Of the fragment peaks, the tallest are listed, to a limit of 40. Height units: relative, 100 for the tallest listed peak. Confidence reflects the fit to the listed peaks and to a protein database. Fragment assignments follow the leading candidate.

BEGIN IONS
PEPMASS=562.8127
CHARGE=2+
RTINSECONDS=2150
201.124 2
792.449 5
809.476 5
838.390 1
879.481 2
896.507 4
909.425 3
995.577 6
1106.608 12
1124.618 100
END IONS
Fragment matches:
809.48 → y7
896.51 → y8
995.58 → y9
792.45 → y7-NH3
879.48 → y8-NH3
201.12 → a2
1124.62 → parent
Putative IDs:
- EVSPPNLRGR - good, 90%
Monoisotopic mass: 1123.6098 Da
Precursor mass error: +0.9 ppm
Matched intensity: 88%
Backbone bonds with an ion: 3 of 9
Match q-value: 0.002
Source protein: Proton myo-inositol cotransporter (SLC2A13, Q96QE2)
Order not shown by the fragments: P4-R10

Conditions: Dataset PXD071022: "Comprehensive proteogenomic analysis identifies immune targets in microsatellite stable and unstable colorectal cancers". Organism: Homo sapiens. Experimental condition: material: primary tumor tissue (colon); clinical group: colorectal adenocarcinoma; extract: HLA class I peptides (W6/32 immunoprecipitation). Proteolytic digestion was not part of the sample preparation. Spectra were acquired on Orbitrap Ascend.